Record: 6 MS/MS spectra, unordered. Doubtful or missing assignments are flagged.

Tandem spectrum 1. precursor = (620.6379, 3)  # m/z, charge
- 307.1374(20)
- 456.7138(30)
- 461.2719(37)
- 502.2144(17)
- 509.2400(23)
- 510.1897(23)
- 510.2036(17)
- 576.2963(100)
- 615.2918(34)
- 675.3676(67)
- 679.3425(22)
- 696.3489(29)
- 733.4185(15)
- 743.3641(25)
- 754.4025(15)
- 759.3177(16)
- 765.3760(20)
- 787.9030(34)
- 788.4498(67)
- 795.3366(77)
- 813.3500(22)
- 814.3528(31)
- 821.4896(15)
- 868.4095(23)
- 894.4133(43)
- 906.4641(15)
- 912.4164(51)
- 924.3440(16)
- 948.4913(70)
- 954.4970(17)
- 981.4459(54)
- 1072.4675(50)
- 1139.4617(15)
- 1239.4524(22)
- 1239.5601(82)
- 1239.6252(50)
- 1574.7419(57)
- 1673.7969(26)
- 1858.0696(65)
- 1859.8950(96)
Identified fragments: b8++ at 456.7138 | y4+ at 461.2719 | y5+ at 576.2963 | y6+ at 675.3676 | y7+ at 788.4498 | b7-H2O+ at 795.3366 | b7+ at 813.3500 | b8-H2O+ at 894.4133 | b8+ at 912.4164 | y8+ at 948.4913 | y14+ at 1574.7419 | y15+ at 1673.7969 | prec+ at 1859.8950
Match: WVSHDSTVC[Carbamidomethyl]LVDADKK (very high, 99%)
Molecular formula: C80H126N22O27S
Observed mass: 1858.892 Da
Residues whose order the peaks leave open: S3-T7, A13-K16

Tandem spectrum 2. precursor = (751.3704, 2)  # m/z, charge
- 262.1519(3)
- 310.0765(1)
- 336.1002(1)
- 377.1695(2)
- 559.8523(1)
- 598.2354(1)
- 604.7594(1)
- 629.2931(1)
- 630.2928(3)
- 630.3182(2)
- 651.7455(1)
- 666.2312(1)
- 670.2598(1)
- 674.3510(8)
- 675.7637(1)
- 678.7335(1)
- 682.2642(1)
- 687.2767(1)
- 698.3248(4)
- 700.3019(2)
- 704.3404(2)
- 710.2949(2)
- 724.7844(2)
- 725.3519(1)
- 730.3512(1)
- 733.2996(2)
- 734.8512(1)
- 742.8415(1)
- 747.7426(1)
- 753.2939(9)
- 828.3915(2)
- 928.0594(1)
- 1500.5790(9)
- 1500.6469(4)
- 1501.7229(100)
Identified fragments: y2+ at 262.1519 | y6+ at 674.3510 | b6+ at 700.3019 | b7+ at 828.3915
Match: LENNDNKPVTN[Deamidated]SR (low, 60%); or anything else (low, 40%)
Observed mass: 1500.726 Da

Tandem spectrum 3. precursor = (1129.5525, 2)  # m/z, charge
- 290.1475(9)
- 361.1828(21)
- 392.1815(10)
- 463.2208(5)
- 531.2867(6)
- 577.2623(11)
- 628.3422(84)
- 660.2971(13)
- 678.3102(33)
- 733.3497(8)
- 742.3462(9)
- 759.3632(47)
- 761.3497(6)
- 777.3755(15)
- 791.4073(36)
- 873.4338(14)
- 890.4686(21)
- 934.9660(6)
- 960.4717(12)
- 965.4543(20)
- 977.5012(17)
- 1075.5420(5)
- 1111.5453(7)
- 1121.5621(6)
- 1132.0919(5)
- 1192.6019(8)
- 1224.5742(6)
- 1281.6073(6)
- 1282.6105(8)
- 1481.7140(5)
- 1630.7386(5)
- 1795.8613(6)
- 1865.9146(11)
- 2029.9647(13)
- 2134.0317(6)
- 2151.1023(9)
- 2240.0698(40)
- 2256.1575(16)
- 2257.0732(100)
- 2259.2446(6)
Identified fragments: y2+ at 290.1475 | y3+ at 361.1828 | b3+ at 392.1815 | b4+ at 463.2208 | y5+ at 531.2867 | b5+ at 577.2623 | y6+ at 628.3422 | b6-H2O+ at 660.2971 | b6+ at 678.3102 | b7-H2O+ at 759.3632 | b7+ at 777.3755 | y7+ at 791.4073 | b8-NH3+ at 873.4338 | b8+ at 890.4686 | b9-NH3+ at 960.4717 | b9+ at 977.5012 | b12+ at 1192.6019 | y12+ at 1281.6073 | y12+ 13C at 1282.6105 | y14+ at 1481.7140 | y19+ at 2029.9647
Match: DLYANTVLSGGTKM[Oxidation]YPGIADR (moderate, 75%); or anything else (very low, 25%)
Observed mass: 2257.090 Da

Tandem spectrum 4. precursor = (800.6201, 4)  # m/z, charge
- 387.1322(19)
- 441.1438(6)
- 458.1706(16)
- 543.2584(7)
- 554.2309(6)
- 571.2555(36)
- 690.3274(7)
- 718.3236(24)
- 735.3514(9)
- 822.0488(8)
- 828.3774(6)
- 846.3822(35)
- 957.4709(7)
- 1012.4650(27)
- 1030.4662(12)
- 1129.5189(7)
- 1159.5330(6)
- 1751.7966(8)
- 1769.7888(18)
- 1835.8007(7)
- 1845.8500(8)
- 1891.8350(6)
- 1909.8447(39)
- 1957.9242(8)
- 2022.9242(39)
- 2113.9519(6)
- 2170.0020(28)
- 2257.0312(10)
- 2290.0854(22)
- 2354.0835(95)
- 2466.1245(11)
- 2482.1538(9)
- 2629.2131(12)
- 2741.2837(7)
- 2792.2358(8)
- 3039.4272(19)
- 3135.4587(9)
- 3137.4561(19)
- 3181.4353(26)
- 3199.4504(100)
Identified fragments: b3+ at 387.1322 | b4+ at 458.1706 | a5+ at 543.2584 | b5+ at 571.2555 | a6+ at 690.3274 | b6+ at 718.3236 | b7-H2O+ at 828.3774 | b7+ at 846.3822 | y8+ at 957.4709 | b9-H2O+ at 1012.4650 | b9+ at 1030.4662 | y15+ at 1769.7888 | b19+ at 2113.9519 | y19+ at 2170.0020 | y20+ at 2257.0312 | y21-CH4SO+ at 2290.0854 | y21+ at 2354.0835 | y22+ at 2482.1538 | y23+ at 2629.2131 | y27+ at 3039.4272 | prec+ at 3199.4504
Match: C[Carbamidomethyl]PEALFQPSVLGMESC[Carbamidomethyl]GIHETTFNSIM[Oxidation]K (low, 40%); or anything else (low, 60%)
Observed mass: 3198.451 Da

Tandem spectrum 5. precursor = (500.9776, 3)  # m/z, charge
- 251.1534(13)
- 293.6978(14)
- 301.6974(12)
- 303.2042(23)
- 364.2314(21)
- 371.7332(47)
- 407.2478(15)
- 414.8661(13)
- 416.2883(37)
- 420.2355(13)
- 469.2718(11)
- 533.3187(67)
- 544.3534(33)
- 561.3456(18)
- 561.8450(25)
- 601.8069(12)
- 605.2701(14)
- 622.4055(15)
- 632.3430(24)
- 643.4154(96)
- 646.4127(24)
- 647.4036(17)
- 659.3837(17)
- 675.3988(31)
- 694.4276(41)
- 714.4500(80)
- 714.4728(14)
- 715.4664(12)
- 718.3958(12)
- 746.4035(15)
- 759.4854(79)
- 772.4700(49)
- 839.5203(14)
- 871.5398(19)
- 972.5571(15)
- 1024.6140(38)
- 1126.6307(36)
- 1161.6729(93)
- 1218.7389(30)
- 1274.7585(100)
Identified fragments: y6++ at 293.6978 | y3+ at 303.2042 | internal LIH at 364.2314 | y4+ at 416.2883 | y7+ at 643.4154 | y14++ at 694.4276 | y8+ at 714.4500 | b10+ at 972.5571 | y11+ at 1024.6140 | y12+ at 1161.6729 | y13+ at 1274.7585
Match: LLIHQS[Dehydrated]LAGGIIGVK (moderate, 80%); or anything else (very low, 20%)
Observed mass: 1499.911 Da

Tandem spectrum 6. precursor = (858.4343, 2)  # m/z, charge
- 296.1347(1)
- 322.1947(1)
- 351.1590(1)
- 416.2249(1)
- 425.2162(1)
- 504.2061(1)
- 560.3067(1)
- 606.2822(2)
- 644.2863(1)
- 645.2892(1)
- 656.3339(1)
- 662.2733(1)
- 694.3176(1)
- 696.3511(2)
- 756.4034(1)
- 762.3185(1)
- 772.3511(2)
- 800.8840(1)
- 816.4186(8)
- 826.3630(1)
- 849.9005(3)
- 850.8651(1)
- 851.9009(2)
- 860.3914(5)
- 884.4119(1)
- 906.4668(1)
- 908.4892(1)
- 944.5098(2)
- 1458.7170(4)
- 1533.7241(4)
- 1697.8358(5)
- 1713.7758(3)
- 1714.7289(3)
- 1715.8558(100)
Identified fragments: y5+ at 606.2822 | b5+ at 644.2863 | y11-H2O++ at 656.3339 | b6+ at 772.3511 | y7+ at 816.4186 | y8+ at 944.5098 | y12+ at 1458.7170 | prec+ at 1715.8558
Match: [Carbamidomethyl]-SIEEQQKPLTDSQR (very low, 35%); or anything else (moderate, 65%)
Observed mass: 1714.854 Da

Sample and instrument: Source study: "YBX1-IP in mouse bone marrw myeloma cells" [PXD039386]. The sample was sourced from Mus musculus. Proteins interacting with YBX1 were immunoprecipitated from total lysate of mouse bone marrow myeloma cells using a YBX1 antibody and identified by mass spectrometry. Recorded for this sample: material: bone marrow myeloma cells; treatment: immunoprecipitation with anti-YBX1 antibody; extract: YBX1 immunoprecipitate, in-gel trypsin digest. Digestion protease: trypsin. Which instrument and fragmentation? Q Exactive HF and CID.